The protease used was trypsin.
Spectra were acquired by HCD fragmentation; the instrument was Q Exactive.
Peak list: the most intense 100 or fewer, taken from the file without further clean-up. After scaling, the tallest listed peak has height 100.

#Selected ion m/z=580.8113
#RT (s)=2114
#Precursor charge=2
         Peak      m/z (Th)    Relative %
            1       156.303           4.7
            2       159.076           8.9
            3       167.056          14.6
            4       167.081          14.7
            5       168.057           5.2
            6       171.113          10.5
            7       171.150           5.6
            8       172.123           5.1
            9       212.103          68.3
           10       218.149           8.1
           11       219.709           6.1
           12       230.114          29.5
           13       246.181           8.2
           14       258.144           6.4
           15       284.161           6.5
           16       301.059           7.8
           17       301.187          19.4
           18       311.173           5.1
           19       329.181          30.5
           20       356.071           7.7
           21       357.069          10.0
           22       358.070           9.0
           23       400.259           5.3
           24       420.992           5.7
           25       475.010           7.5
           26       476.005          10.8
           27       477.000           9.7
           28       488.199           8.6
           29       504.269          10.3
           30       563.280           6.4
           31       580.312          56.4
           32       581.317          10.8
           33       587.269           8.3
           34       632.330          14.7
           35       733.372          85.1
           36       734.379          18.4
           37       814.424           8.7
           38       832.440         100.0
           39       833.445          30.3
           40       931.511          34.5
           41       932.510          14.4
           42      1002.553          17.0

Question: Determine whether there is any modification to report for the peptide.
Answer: No, there is none to report.

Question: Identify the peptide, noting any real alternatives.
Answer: ASAVVTQEEVK
Confidence: confident

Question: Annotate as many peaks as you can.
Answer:
246.181: y2
504.269: y4
632.330: y5
733.372: y6
832.440: y7
931.511: y8
1002.553: y9
159.076: b2
230.114: b3
329.181: b4
814.424: y7-H2O
212.103: b3-H2O
311.173: b4-H2O
301.187: a4
171.113: internal AV
258.144: internal SAV
488.199: internal TQEE
734.379: y6 isotope
833.445: y7 isotope
932.510: y8 isotope

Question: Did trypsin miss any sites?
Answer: The peptide contains none.

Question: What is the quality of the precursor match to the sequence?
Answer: The theoretical value, m/z 580.8115, yields a relative error of -0.4 ppm.

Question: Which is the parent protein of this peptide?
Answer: UDP-3-O-acylglucosamine N-acyltransferase (lpxD, O66817), residues 54 to 64.